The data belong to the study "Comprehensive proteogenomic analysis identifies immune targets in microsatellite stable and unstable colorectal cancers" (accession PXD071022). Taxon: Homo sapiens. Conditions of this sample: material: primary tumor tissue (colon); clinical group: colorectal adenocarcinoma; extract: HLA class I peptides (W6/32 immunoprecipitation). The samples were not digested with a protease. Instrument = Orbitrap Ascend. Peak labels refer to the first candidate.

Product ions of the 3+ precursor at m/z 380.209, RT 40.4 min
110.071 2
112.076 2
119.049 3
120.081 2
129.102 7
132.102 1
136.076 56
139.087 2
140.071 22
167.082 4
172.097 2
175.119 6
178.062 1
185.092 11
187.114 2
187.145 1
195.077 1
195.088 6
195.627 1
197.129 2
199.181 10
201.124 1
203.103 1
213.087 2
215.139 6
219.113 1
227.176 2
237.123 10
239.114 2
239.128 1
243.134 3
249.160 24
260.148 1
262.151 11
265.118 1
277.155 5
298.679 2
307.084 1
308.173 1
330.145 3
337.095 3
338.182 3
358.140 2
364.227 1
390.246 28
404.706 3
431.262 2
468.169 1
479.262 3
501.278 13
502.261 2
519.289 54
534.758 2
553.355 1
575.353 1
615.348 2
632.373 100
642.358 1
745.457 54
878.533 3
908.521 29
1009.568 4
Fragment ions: 175.119 y(1)+ +R, 262.151 y(2)+ +S, 390.246 y(3)+ +K, 195.627 y(3)++, 519.289 y(4)+ +E, 260.148 y(4)++, 632.373 y(5)+ +L, 745.457 y(6)+ +L, 908.521 y(7)+ +Y, 1009.568 y(8)+ +T, 187.114 y(3)-NH3++, 501.278 y(4)-H2O+, 502.261 y(4)-NH3+, 615.348 y(5)-NH3+, 364.227 y(6)-H2O++, 213.087 b(2)-H2O+, 203.103 a(2)+, 199.181 internal LL-CO, 215.139 internal LE-CO, 227.176 internal LL, 237.123 internal TY-CO, 243.134 internal LE, 249.160 internal YL-CO, 265.118 internal TY, 277.155 internal YL, 136.076 imm. Y
Call: ETYLLEKSR
Estimated confidence: 0.99
Monoisotopic mass: 1137.6030 Da
Matched intensity: 80%
Cleavages seen: 8 of 8
Measured neutral mass: 1137.605 Da
Order not shown by the fragments: none